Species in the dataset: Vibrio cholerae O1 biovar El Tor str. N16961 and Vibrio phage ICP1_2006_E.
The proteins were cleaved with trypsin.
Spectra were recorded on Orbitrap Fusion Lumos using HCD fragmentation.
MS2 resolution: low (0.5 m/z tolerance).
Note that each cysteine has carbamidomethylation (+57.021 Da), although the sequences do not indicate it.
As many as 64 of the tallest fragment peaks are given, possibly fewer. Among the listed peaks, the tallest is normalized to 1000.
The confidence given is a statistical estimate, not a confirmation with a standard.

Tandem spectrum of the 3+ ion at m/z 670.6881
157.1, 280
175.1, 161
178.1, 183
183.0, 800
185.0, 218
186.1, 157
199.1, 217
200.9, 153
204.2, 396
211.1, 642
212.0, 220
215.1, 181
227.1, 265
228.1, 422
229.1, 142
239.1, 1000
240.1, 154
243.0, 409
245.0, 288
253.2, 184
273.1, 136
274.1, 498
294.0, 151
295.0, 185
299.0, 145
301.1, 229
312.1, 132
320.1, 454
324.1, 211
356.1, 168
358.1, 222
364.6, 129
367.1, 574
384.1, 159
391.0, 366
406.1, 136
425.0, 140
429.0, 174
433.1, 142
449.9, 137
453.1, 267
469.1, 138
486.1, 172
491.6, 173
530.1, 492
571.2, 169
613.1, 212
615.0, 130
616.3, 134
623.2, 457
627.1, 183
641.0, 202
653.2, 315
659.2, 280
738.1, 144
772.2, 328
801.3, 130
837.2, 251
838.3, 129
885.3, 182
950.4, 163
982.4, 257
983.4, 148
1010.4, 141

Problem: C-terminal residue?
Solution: It is lysine (K).

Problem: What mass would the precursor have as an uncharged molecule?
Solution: 2009.042 Da [(m/z − 1.00728) × 3].

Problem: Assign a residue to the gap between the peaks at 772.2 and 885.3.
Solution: The peaks are 113.1 apart, matching leucine or isoleucine (L/I) with residue mass 113.1.

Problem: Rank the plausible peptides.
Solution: LNVYHTQTAPLIEYYGK
Assignment confidence: near certain

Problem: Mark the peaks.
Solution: 204.2 y2; 367.1 y3; 530.1 y4; 659.2 y5; 772.2 y6; 885.3 y7; 982.4 y8; 491.6 y8++; 228.1 b2; 627.1 b5; 364.6 b6++; 299.0 a3; 983.4 y8 13C

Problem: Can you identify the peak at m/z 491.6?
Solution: You are looking at y8++ at m/z 491.6, which corresponds to the last 8 residues (PLIEYYGK), charge 2+.

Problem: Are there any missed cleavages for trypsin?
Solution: None present.

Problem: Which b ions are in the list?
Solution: b2, b5 and b6.

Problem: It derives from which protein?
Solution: Adenylate kinase (adk, Q9KTB7, Vibrio cholerae), residues 168 to 184.